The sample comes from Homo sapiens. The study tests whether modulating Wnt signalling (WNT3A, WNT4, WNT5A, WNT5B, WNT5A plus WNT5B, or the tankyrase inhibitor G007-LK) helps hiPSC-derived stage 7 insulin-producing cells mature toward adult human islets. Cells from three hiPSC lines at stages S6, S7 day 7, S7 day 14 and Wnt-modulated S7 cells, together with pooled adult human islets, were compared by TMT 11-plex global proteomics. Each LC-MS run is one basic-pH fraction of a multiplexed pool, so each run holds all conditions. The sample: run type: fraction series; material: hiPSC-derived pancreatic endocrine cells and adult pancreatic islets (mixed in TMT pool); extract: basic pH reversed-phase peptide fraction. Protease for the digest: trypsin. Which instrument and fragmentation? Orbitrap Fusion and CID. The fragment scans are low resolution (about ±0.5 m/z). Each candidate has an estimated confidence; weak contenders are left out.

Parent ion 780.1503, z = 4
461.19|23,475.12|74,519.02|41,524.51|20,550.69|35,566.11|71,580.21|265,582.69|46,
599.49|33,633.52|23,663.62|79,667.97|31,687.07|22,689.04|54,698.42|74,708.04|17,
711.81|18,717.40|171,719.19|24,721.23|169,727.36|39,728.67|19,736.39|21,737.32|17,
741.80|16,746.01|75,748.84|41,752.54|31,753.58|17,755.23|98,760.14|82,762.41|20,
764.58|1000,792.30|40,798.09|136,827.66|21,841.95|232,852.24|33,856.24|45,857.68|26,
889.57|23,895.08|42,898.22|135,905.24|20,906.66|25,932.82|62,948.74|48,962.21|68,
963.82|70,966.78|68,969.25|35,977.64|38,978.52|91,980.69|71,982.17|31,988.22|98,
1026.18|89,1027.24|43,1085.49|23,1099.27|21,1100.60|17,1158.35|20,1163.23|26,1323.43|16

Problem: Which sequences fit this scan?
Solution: [TMT6plex]-SNC[Carbamidomethyl]K[TMT6plex]PIPANLQLC[Carbamidomethyl]HGIEYQNM[Oxidation]R
Posterior probability: 0.99

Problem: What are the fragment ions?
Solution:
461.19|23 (?),475.12|74 (?),519.02|41 (?),524.51|20 (?),550.69|35 (?),566.11|71 (?),580.21|265 (b6++),582.69|46 (?),
599.49|33 (?),633.52|23 (?),663.62|79 (?),667.97|31 (?),687.07|22 (?),689.04|54 (?),698.42|74 (?),708.04|17 (?),
711.81|18 (?),717.40|171 (b15+++),719.19|24 (?),721.23|169 (b9++),727.36|39 (y5),728.67|19 (?),736.39|21 (?),737.32|17 (?),
741.80|16 (?),746.01|75 (?),748.84|41 (?),752.54|31 (?),753.58|17 (?),755.23|98 (b16+++),760.14|82 (?),762.41|20 (?),
764.58|1000 (?),792.30|40 (?),798.09|136 (b17+++),827.66|21 (?),841.95|232 (b11++),852.24|33 (?),856.24|45 (y6),857.68|26 (?),
889.57|23 (?),895.08|42 (?),898.22|135 (b12++),905.24|20 (?),906.66|25 (?),932.82|62 (?),948.74|48 (?),962.21|68 (?),
963.82|70 (?),966.78|68 (?),969.25|35 (?),977.64|38 (?),978.52|91 (b13++),980.69|71 (y16++),982.17|31 (?),988.22|98 (?),
1026.18|89 (y8),1027.24|43 (y8 iso1),1085.49|23 (y18++),1099.27|21 (?),1100.60|17 (?),1158.35|20 (?),1163.23|26 (?),1323.43|16 (?)

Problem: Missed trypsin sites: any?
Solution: There are none.